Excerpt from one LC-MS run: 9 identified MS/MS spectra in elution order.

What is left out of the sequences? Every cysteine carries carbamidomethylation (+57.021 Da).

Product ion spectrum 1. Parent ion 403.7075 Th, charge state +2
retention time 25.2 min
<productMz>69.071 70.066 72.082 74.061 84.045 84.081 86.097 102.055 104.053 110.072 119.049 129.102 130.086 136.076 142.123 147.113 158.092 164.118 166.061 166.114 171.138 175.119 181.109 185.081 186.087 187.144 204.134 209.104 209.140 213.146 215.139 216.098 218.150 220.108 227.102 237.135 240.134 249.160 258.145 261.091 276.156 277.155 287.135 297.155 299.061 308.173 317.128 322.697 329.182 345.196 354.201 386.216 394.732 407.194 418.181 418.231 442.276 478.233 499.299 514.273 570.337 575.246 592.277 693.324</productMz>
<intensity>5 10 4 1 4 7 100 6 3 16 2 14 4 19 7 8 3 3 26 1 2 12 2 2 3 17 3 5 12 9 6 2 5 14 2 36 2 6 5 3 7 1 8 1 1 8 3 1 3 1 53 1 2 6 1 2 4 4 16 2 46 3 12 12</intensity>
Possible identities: {"ITNAMEK": "very high"}
Protein: ATP synthase gamma chain (atpG, Q9HT19); Residues: 20-26; Species: Pseudomonas aeruginosa
Identified fragments:
74.061: imm T
84.045: imm E-H2O
84.081: imm K-NH3
86.097: imm L/I
102.055: imm E
104.053: imm M
129.102: y1-H2O
130.086: y1-NH3
147.113: y1
187.144: a2
215.139: b2
258.145: y2-H2O
276.156: y2
287.135: internal TNA
317.128: internal NAM
329.182: b3
407.194: y3
478.233: y4
575.246: y5-NH3
592.277: y5
693.324: y6
Probably mixed in: VHAGPAVR (2+), giving y1 175.119, b2 237.135, b3 308.173, y4 442.276, y5 499.299, y6 570.337

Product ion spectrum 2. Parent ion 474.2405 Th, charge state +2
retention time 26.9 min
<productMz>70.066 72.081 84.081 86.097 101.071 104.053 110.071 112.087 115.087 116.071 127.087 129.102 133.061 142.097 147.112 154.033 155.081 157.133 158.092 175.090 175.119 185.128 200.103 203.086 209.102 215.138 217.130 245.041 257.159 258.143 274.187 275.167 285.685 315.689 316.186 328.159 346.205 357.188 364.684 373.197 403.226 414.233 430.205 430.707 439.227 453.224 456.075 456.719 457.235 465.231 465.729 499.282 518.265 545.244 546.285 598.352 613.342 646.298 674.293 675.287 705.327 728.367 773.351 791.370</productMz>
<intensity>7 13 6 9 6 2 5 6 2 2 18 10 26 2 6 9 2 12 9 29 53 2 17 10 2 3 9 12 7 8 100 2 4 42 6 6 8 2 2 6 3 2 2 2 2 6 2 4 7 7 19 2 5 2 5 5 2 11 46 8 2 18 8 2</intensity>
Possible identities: {"AMDRAEVR": "very high"}
Protein: Large ribosomal subunit protein uL15 (rplO, Q9HWF4); Residues: 71-78; Species: Pseudomonas aeruginosa
Identified fragments:
72.081: imm V
104.053: imm M
112.087: imm R-NH3
158.092: y1-NH3
175.090: a2
175.119: y1
203.086: b2
257.159: y2-NH3
274.187: y2
315.689: y5²⁺
357.188: internal RAE
364.684: y6-NH3²⁺
373.197: y6²⁺
403.226: y3
430.205: y7-NH3²⁺
430.707: y7-NH3²⁺+i
457.235: y4-NH3
465.231: p-H2O²⁺
465.729: p-NH3²⁺
545.244: b5
613.342: y5-NH3
646.298: a6
674.293: b6
728.367: y6-NH3
773.351: b7

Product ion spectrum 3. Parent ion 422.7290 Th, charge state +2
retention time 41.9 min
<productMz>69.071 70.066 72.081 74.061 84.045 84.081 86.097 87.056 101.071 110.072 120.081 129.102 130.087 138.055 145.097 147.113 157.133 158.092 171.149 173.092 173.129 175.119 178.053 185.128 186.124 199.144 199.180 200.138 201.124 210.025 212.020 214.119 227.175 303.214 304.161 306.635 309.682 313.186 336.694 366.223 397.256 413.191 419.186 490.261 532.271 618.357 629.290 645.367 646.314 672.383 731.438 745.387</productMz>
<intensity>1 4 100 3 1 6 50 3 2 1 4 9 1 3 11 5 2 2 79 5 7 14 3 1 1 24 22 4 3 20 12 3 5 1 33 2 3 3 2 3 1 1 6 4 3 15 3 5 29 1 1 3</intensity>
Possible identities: {"VVNIDER": "very high"}
Protein: Bifunctional protein PutA (putA, Q9I5F6); Residues: 145-151; Species: Pseudomonas aeruginosa
Identified fragments:
72.081: imm V
84.045: imm E-H2O
86.097: imm L/I
87.056: imm N
158.092: y1-NH3
171.149: a2
175.119: y1
186.124: internal VN-CO
199.144: b2
214.119: internal VN
304.161: y2
313.186: b3
419.186: y3
532.271: y4
629.290: y5-NH3
646.314: y5
745.387: y6

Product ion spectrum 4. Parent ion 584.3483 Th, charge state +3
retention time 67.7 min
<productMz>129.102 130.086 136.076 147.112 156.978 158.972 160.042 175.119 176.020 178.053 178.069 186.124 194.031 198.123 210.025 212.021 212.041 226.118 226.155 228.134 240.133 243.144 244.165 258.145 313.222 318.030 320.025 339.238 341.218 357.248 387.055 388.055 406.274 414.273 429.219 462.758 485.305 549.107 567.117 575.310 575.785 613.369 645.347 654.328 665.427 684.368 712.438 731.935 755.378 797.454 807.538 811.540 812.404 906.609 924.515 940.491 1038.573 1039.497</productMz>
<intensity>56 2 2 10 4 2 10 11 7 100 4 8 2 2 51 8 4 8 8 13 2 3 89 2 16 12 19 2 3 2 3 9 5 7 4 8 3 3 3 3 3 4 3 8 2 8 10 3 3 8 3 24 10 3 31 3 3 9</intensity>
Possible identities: {"TGRNPQTGKPIKIAAAK": "high"}
Protein: DNA-binding protein HU-beta (hupB, P05384); Residues: 59-75; Species: Pseudomonas aeruginosa
Identified fragments:
129.102: y1-H2O
130.086: y1-NH3
147.112: y1
406.274: y8²⁺
429.219: b4
654.328: b6
731.935: b14²⁺
755.378: b7
811.540: y8
812.404: b8
940.491: b9

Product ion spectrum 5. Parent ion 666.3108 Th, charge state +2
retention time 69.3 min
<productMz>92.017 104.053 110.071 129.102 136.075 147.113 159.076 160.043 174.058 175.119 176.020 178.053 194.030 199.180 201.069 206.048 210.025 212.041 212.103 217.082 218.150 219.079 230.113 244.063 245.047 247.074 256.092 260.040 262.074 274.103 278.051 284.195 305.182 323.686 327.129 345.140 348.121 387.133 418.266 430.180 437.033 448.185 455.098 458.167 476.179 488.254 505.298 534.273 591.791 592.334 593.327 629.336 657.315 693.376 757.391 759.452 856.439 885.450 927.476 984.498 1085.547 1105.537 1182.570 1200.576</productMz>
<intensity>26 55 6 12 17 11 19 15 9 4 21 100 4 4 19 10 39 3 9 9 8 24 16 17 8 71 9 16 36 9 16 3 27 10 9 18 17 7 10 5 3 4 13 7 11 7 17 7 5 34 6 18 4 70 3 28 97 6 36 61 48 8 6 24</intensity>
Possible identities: {"MDTGAYTSSLSAK": "very high"}
Protein: Retropepsin-like aspartic endopeptidase domain-containing protein (PA0462, Q9I656); Residues: 107-119; Species: Pseudomonas aeruginosa
Identified fragments:
104.053: imm M
129.102: y1-H2O
136.075: imm Y
147.113: y1
159.076: internal TG
212.103: internal TGA-H2O
217.082: internal DT
218.150: y2
219.079: a2
230.113: internal TGA
247.074: b2
256.092: internal DTG-H2O
274.103: internal DTG
305.182: y3
345.140: internal DTGA
348.121: b3
387.133: b4-H2O
418.266: y4
448.185: a5
458.167: b5-H2O
476.179: b5
505.298: y5
534.273: y11-H2O²⁺
591.791: y12-H2O²⁺
592.334: y6
693.376: y7
856.439: y8
927.476: y9
984.498: y10
1085.547: y11
1182.570: y12-H2O
1200.576: y12
Probably mixed in: LLGYQQPVSGGGR (2+), giving y1 175.119, b3 284.195, y7 629.336, y8 757.391, y9 885.450, y11 1105.537

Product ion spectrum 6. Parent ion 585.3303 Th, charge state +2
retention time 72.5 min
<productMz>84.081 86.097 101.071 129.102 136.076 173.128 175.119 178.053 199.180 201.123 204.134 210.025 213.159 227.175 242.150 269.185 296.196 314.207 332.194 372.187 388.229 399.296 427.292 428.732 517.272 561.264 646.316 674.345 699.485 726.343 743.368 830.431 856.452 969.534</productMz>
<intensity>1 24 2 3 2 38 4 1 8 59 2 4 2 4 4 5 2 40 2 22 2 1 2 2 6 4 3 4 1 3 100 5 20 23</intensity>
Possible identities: {"TVIIPEENVR": "very high"}
Identified fragments:
86.097: imm L/I
173.128: a2
175.119: y1
199.180: internal II-CO
201.123: b2
213.159: internal VI
227.175: internal II
296.196: b3-H2O
314.207: b3
372.187: y6²⁺
388.229: y3
399.296: a4
427.292: b4
428.732: y7²⁺
517.272: y4
646.316: y5
726.343: y6-NH3
743.368: y6
856.452: y7
969.534: y8

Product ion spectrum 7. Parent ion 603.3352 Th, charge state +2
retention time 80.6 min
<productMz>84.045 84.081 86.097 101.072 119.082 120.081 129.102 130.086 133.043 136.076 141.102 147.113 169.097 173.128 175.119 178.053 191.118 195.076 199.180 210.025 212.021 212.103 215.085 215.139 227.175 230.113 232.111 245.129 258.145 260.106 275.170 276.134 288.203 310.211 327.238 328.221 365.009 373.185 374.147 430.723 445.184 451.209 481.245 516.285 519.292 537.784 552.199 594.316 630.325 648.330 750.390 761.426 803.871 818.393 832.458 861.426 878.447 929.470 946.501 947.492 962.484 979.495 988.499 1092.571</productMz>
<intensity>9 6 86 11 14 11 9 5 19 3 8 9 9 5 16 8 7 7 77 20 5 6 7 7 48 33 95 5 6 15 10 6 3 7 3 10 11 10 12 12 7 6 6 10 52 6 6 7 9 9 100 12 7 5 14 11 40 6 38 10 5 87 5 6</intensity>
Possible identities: {"LLTQFSNNIR": "very high"}
Protein: Beta-ketodecanoyl-[acyl-carrier-protein] synthase (PA3286, Q9HYV7); Residues: 206-215; Species: Pseudomonas aeruginosa
Identified fragments:
84.045: imm Q-NH3
86.097: imm L/I
101.072: imm Q
120.081: imm F
175.119: y1
199.180: a2
212.103: internal TQ-H2O
215.139: internal LT
227.175: b2
230.113: internal TQ
276.134: internal QF
288.203: y2
310.211: b3-H2O
328.221: b3
430.723: y7-H2O²⁺
481.245: y8-H2O²⁺
516.285: y4
537.784: y9-H2O²⁺
750.390: y6
861.426: y7-NH3
878.447: y7
979.495: y8
1092.571: y9

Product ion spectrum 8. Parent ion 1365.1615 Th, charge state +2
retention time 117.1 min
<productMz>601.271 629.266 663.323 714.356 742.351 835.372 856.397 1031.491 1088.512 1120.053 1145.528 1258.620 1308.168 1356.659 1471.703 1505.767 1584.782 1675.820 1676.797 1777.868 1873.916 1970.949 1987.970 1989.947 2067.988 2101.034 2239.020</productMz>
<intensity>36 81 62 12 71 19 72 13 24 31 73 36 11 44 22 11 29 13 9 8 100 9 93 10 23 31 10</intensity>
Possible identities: {"DTQFHINPTGNFVIGGPVGDCGLTGR": "high"}
Protein: S-adenosylmethionine synthase (metK, Q9I5Z0); Residues: 221-246; Species: Pseudomonas aeruginosa
Identified fragments:
601.271: a5
629.266: b5
663.323: y6
714.356: a6
742.351: b6
835.372: y8
856.397: b7
1031.491: y10
1088.512: y11
1145.528: y12
1258.620: y13
1356.659: p-NH3²⁺
1471.703: b13
1584.782: b14
1675.820: y17
1777.868: b17-H2O
1873.916: y19
1970.949: y20-NH3
1987.970: y20
2101.034: y21

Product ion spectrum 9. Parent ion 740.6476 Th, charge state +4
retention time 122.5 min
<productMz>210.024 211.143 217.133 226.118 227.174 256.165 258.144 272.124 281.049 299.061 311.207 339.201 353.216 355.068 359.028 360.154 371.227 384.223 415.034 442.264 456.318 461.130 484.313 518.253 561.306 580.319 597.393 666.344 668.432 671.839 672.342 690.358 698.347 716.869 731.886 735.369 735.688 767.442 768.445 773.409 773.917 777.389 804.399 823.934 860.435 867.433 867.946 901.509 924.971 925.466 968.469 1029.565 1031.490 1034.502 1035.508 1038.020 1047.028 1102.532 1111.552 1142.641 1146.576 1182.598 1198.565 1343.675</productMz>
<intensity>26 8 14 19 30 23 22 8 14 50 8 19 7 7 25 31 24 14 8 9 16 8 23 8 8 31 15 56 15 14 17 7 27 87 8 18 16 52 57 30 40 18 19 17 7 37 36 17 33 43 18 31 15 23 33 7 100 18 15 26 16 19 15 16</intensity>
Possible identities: {"LLSGLLAAQPFDSTLTGDASLSKRPMNR": "high"}
Identified fragments:
227.174: b2
256.165: internal LAA
258.144: internal LSG
353.216: b4-H2O
360.154: internal PFD
371.227: b4
384.223: internal LAAQ
456.318: a5
484.313: b5
580.319: y10²⁺
597.393: b6
666.344: y12²⁺
668.432: b7
698.347: y19³⁺
716.869: y13²⁺
773.409: y14²⁺
773.917: y14²⁺+i
823.934: y15²⁺
924.971: y17²⁺
925.466: y17²⁺+i
1038.020: y19-H2O²⁺
1047.028: y19²⁺
1102.532: y20-NH3²⁺
1146.576: y21²⁺

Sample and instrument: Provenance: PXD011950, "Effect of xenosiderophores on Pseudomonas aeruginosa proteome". Sampled organism(s): Pseudomonas aeruginosa PAO1. Experimental condition: strain: PAO1; material: cell lysate; medium: iron-starvation medium. Digestion: trypsin. Run on Q Exactive.